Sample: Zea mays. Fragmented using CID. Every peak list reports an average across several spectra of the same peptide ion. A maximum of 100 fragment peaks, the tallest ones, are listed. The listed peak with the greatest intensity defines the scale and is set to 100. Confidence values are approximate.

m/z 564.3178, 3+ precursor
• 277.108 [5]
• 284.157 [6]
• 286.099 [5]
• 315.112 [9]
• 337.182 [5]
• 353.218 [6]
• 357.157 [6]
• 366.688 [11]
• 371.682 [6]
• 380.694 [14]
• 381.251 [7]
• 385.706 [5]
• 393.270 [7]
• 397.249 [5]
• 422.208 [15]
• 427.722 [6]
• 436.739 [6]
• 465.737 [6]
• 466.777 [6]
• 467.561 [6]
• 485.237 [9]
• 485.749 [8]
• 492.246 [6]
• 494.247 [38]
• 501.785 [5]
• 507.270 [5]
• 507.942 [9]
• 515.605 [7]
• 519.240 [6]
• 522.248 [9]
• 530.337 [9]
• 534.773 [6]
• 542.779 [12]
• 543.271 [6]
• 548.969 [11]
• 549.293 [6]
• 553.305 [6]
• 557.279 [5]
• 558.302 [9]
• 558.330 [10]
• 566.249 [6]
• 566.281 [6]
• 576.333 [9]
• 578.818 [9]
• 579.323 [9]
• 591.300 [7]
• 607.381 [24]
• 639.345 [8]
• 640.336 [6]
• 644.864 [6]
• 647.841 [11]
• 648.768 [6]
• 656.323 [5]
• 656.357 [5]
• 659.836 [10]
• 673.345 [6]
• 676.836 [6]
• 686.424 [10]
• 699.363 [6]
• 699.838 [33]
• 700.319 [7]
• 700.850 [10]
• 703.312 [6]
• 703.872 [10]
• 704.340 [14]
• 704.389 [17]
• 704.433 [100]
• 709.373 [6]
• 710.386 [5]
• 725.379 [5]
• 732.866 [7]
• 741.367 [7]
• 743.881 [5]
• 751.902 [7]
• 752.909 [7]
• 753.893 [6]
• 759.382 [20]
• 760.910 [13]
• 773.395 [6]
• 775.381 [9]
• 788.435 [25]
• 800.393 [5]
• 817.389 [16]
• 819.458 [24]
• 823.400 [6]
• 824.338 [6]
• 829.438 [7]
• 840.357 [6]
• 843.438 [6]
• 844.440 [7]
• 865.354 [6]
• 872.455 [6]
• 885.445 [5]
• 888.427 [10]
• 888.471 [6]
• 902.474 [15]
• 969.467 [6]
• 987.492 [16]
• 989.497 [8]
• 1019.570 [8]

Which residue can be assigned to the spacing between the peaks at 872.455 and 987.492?
The gap equals 115.037 and corresponds to aspartate (D), which has a residue mass of 115.027.

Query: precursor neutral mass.
1689.932 Da, the result of (m/z minus 1.00728) times 3.

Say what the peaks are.
- y3+, 397.249
- y5+, 607.381
- y6+, 704.433
- y7+, 819.458
- y8++, 466.777
- y9+, 1019.570
- y10++, 578.818
- y13++, 760.910
- b4+, 422.208
- b7+, 759.382
- b8+, 872.455
- b8++, 436.739
- b9+, 987.492
- b9++, 494.247
- b10++, 542.779
- b11++, 591.300
- b12++, 647.841
- b13++, 704.389
- y9-NH3++, 501.785
- y13-H2O++, 751.902
- b7-H2O+, 741.367
- b7-NH3++, 371.682
- b8-H2O++, 427.722
- b9-H2O+, 969.467
- b9-H2O++, 485.237
- parent-H2O+++, 558.302
- int(PPLIH), 558.330
- y10++ isotope, 579.323

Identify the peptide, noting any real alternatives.
GLNHLHSLDPPLIHK
Estimated confidence: 99%
Other possibilities: none

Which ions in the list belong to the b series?
b4, b7, b8, b9, b10, b11, b12 and b13.

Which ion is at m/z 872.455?
m/z 872.455 is due to b8+, that is, the first 8 residues (GLNHLHSL), charge 1+.

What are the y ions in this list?
y3, y5, y6, y7, y8, y9, y10 and y13.